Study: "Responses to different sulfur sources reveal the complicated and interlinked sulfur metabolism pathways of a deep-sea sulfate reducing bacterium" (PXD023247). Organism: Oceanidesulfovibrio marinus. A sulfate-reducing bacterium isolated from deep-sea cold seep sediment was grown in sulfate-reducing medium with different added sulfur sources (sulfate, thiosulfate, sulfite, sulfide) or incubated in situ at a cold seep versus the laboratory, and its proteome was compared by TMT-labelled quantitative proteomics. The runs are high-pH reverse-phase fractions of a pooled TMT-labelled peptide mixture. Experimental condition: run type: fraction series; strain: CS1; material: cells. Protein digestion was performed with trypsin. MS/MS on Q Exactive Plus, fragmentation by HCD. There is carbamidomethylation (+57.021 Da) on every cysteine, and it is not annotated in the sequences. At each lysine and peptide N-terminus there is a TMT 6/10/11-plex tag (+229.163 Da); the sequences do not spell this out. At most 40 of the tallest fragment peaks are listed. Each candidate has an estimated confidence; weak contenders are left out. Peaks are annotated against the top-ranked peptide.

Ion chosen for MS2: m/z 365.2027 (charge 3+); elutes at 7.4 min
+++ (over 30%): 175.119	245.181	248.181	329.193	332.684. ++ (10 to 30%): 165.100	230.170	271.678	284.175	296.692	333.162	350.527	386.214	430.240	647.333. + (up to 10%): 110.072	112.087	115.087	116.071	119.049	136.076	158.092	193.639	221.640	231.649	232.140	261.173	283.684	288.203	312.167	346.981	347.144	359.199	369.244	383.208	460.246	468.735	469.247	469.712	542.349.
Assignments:
- imm(R-NH3), 112.087
- imm(Y), 136.076
- y1-NH3, 158.092
- y3(2+), 165.100
- y1, 175.119
- b1(2+), 193.639
- whole tag, 230.170
- y2, 232.140
- y3-NH3, 312.167
- y3, 329.193
- b3(2+), 332.684
- prec-H2O(3+), 359.199
- b4(2+), 383.208
- y4, 430.240
- b6(2+), 460.246
- b3-NH3, 647.333
Proposed peptides:
  RYDTPGR	99%
Molecular formula: C44[13C]4H77N14[15N]O14 | Calculated mass: 1092.5879 Da | Error: -1.5 ppm | Share of listed intensity explained: 44% | Backbone bonds with an ion: 5 of 6 | Order taken from the database: Y2-D3